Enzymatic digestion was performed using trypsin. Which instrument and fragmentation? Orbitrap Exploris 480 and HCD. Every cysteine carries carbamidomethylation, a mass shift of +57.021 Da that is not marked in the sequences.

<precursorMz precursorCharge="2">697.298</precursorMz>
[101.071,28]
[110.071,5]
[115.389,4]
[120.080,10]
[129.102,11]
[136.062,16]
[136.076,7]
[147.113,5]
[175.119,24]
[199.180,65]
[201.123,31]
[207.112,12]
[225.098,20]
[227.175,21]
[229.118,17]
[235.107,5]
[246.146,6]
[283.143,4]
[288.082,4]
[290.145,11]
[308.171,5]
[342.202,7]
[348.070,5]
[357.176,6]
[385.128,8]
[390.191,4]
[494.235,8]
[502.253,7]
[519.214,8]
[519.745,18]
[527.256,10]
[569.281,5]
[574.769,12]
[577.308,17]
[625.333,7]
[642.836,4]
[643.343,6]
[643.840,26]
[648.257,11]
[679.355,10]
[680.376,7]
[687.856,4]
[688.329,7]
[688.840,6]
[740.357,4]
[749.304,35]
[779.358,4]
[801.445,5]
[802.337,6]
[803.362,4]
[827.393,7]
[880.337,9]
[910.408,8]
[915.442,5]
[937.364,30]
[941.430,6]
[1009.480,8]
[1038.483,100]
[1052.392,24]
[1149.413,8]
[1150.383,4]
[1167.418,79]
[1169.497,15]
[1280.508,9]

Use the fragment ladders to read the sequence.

Since the precursor at m/z 697.298 has charge 2+, its neutral mass is 1392.581 Da.

Reading from the C-terminal end, the y series starts at water plus a proton (19.018):
y1 175.119: +156.101 = R
y2 290.145: +115.026 = D
y4 519.214: +229.069 = maybe D + N; order not shown
y5 648.257: +129.043 = E
y6 749.304: +101.047 = T
y7 880.337: +131.033 = M
y8 937.364: +57.027 = G
y9 1052.392: +115.028 = D
y10 1167.418: +115.026 = D
y11 1280.508: +113.090 = L/I
What remains between the final y ion and the whole peptide (MH+)? 113.08 = L/I

b ions, from the N-terminus, starting at a proton (1.007):
b2 227.175: +226.168 = possibly L/I + L/I
b3 342.202: +115.027 = D

That gives LLDDGMTE<229.069>DR; these steps do not settle the rest. L = Leu or Ile.

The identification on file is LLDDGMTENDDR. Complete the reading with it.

ND accounts for the 229.069 gap (calc. 229.070).
Peptide mass: 1392.583 Da (calculated).

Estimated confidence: 99%
Explained peaks: 175.12 = y1, 199.18 = a2, 227.18 = b2, 288.08 = internal-DDG, 290.15 = y2, 342.20 = b3, 519.21 = y4, 648.26 = y5, 749.30 = y6, 880.34 = y7, 937.36 = y8, 1052.39 = y9, 1149.41 = y10-H2O, 1150.38 = y10-NH3, 1167.42 = y10, 1280.51 = y11
Apparently also in the isolation window: DLQPNSDSYTVR (2+, m/z 697.83): 229.12 = b2, 357.18 = b3, 625.33 = y5, 740.36 = y6, 827.39 = y7, 941.43 = y8, 1038.48 = y9